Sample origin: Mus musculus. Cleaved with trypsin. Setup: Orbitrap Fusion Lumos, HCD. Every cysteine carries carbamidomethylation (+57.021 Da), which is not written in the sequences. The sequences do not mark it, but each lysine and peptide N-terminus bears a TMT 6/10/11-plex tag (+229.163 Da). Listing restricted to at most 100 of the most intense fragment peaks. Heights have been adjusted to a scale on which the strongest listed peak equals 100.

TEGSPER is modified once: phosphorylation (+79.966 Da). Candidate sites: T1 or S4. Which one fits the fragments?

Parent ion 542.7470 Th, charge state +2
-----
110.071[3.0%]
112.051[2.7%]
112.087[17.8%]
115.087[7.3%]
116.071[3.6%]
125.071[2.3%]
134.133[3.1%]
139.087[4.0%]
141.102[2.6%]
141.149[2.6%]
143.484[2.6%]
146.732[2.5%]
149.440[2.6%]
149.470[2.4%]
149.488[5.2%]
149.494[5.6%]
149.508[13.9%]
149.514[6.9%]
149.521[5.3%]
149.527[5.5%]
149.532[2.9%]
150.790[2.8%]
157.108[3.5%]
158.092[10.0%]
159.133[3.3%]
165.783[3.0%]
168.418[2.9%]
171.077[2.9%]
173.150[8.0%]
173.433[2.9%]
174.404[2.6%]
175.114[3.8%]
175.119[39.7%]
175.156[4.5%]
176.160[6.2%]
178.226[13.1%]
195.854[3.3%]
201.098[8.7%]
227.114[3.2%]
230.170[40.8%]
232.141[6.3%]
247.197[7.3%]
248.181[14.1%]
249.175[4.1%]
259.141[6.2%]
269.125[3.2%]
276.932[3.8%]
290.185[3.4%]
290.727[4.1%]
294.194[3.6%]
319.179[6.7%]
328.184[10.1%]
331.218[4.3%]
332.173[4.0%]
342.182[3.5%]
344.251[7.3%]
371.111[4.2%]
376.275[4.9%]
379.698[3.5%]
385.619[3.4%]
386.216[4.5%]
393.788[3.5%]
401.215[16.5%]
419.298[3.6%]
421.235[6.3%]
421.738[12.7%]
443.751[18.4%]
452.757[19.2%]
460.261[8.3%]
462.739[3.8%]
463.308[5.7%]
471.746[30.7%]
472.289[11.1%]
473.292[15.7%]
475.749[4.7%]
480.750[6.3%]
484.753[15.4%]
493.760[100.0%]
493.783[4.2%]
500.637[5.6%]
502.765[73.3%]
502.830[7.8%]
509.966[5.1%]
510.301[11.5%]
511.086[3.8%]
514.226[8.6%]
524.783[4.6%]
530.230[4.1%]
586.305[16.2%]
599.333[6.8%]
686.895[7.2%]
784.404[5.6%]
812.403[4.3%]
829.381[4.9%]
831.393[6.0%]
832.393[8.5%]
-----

The evidence from b1 at 331.218 and b2 at 460.261 fits S4 and not T1. Modification site S4, peptide TEGS(ph)PER.

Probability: 0.90
Marked peaks: 112.087 [Imm-R-NH3], 157.108 [y1-H2O], 158.092 [y1-NH3], 175.119 [y1], 230.170 [cleaved tag], 331.218 [b1], 401.215 [y3], 460.261 [b2], 493.760 [p-H3PO4²⁺], 586.305 [b4-H3PO4], 812.403 [b6-H3PO4]